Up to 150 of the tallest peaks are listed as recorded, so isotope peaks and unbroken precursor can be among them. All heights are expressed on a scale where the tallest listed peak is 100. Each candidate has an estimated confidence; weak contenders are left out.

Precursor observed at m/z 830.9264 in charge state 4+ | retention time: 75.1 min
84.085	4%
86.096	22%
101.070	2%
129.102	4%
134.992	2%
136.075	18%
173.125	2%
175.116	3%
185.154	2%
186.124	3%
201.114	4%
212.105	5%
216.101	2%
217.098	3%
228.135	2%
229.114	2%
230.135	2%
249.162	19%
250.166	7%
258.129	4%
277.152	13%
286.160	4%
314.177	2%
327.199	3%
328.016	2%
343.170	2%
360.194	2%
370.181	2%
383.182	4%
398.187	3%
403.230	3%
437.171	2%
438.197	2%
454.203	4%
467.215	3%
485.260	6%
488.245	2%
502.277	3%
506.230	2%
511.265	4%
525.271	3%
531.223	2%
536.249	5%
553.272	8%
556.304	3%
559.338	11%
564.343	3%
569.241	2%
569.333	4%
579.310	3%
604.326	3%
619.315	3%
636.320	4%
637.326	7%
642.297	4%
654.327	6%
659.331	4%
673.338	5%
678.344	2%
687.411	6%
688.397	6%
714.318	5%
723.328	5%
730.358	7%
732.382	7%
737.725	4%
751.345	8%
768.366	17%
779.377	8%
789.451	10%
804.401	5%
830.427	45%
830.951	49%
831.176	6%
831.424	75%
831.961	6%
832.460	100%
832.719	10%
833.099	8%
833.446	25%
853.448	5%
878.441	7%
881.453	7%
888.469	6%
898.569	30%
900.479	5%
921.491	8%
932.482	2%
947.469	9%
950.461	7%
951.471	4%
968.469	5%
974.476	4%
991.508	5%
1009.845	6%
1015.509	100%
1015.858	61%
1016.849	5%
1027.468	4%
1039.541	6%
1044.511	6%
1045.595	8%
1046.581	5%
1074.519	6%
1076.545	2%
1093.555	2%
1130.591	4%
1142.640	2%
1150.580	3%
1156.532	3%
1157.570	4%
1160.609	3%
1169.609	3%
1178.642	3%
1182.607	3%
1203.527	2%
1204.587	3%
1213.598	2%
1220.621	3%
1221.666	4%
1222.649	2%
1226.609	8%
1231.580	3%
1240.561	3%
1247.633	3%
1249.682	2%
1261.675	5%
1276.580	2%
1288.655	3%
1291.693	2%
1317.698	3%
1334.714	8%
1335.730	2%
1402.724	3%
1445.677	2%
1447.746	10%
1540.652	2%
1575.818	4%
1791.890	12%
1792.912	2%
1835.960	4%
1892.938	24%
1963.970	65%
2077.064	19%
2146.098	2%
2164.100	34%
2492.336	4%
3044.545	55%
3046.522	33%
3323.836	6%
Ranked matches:
1) YLPNGNAVTNLSLATSEQWTDKQTGQKVEK - 99%
Calculated monoisotopic mass: 3319.6684 Da | Error: +2.4 ppm | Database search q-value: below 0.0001
Peaks accounted for: 86.096: imm(L/I) | 101.070: imm(Q) | 129.102: y1-H2O | 136.075: imm(Y) | 212.105: internal PN | 228.135: internal NL | 230.135: y6(3+) | 249.162: a2 | 250.166: a2 iso1 | 277.152: b2 | 454.203: internal PNGNA | 488.245: b4 | 531.223: internal SEQW | 553.272: internal PNGNAV | 642.297: b6-NH3 | 688.397: y6 | 730.358: b7 | 789.451: y7 | 900.479: y8-NH3 | 1015.509: y28(3+) | 1015.858: b28(3+) | 1027.468: b10-NH3 | 1044.511: b10 | 1045.595: y9 | 1130.591: y20-NH3(2+) | 1160.609: y10 | 1226.609: b12-H2O | 1261.675: y11 | 1447.746: y12 | 1575.818: y13 | 1791.890: y15 | 1892.938: y16 | 1963.970: y17 | 2077.064: y18 | 2146.098: y19-H2O | 2164.100: y19 | 3044.545: y28

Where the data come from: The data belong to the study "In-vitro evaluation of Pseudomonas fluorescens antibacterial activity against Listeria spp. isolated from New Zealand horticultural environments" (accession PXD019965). Taxonomy: Pseudomonas fluorescens. Conditions of this sample: material: cells; medium: BHI broth; time: 24 h growth; extract: whole-cell lysate, tryptic digest. The digestion used trypsin. What were the spectra measured on? TripleTOF 6600.